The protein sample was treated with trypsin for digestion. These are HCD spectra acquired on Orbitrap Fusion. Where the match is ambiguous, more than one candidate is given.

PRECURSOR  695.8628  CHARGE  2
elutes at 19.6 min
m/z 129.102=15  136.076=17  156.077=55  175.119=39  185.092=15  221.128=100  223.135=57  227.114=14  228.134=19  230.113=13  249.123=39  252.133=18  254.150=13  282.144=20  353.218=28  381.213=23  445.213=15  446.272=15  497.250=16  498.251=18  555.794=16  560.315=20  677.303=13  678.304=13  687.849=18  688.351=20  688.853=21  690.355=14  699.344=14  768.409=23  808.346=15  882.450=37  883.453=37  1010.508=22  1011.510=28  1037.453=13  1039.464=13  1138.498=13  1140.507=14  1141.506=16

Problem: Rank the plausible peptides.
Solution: [-17.0265]-QAVVQNAHNSALR (0.99)

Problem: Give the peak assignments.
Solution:
175.119 → y1 +R
446.272 → y4 +SAL
560.315 → y5 +N
768.409 → y7 +AH
882.450 → y8 +N
1010.508 → y9 +Q
282.144 → b3 +[-17.0265]-QAV
381.213 → b4 +V
497.250 → y9-NH3²⁺
254.150 → a3
353.218 → a4
883.453 → y8 13C

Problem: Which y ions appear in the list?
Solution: y1, y4, y5, y7, y8 and y9.